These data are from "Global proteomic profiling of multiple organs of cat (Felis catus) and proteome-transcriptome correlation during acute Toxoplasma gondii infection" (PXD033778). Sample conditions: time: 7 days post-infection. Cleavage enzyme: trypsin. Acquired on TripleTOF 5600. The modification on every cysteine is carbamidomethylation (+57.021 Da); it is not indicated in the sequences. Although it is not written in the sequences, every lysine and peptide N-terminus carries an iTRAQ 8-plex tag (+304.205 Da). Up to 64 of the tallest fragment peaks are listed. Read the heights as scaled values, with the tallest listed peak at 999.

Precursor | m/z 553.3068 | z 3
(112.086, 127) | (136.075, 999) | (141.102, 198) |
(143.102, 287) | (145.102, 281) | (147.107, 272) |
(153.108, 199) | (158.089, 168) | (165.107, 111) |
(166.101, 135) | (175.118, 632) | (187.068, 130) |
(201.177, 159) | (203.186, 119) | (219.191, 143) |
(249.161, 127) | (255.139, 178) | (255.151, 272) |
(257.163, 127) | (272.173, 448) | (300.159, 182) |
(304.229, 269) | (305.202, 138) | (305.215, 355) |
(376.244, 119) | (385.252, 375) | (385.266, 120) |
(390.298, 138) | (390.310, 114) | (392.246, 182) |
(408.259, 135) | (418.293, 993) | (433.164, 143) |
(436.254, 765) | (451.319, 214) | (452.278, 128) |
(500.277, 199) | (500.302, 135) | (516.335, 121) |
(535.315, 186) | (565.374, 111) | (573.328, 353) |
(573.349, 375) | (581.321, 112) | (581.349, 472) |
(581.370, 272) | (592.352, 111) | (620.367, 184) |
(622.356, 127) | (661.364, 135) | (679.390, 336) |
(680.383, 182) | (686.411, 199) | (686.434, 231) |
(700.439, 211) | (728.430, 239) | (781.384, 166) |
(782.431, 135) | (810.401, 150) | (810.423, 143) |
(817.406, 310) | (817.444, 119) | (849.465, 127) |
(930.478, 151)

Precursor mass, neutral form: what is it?
(m/z − 1.00728) × 3 = 1656.899 Da.

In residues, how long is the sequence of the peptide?
Residue count: 11.

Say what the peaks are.
ion	m/z
y1+	175.118
y2+	272.173
y3+	385.252
y4+	500.277
y7+	817.406
y8+	930.478
b1+	418.293
b2+	581.370
b3+	728.430
y1-NH3+	158.089
y2-NH3+	255.139
a1+	390.298
a3+	700.439
R-NH3 immonium	112.086
Y immonium	136.075

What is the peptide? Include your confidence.
IYFLSTEDLPR
Match confidence: 99%
Other candidates: none

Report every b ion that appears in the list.
b1, b2 and b3.

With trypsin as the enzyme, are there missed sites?
Missed cleavages: none.